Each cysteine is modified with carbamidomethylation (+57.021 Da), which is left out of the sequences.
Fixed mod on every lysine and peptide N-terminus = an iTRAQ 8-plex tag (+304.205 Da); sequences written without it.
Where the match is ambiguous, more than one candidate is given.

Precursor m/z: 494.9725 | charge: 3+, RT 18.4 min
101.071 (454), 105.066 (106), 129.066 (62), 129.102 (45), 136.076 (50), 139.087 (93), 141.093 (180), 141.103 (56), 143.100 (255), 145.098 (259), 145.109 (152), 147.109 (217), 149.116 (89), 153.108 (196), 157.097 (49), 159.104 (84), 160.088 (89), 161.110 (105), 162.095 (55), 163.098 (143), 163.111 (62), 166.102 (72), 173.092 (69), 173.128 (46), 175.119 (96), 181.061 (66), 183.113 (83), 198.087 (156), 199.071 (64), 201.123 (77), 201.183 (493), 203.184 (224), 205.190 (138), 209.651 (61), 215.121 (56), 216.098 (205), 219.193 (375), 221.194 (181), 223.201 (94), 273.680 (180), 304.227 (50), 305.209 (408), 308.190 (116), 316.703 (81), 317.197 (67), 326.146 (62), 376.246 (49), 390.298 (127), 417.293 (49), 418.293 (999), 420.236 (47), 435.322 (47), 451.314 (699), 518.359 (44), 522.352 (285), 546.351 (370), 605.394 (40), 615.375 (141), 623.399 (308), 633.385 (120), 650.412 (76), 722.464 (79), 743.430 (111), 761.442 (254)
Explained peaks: y1+ +K = 451.314, y2+ +A = 522.352, y3+ +T = 623.399, y4+ +V = 722.464, b1+ +I = 418.293, b2+ +Q = 546.351, b3+ +S = 633.385, b4+ +Q = 761.442, b3-H2O+ = 615.375, b4-H2O+ = 743.430, a1+ = 390.298, a2+ = 518.359, a3+ = 605.394, imm Q = 101.071, whole tag = 305.209
Peptide: IQSQVTAK (high)
Formula: C51[13C]14H115N17[15N]2O19; Calculated monoisotopic mass: 1481.9027 Da; Error: -4.7 ppm; Share of listed intensity explained: 44%; Bonds covered: 7 of 7; Organism: Microcystis aeruginosa

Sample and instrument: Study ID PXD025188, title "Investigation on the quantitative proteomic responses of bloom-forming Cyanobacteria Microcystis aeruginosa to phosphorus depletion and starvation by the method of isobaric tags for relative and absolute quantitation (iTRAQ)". Species: Microcystis aeruginosa. Digested with trypsin. The instrument in this experiment was Q Exactive HF; ions were fragmented by HCD.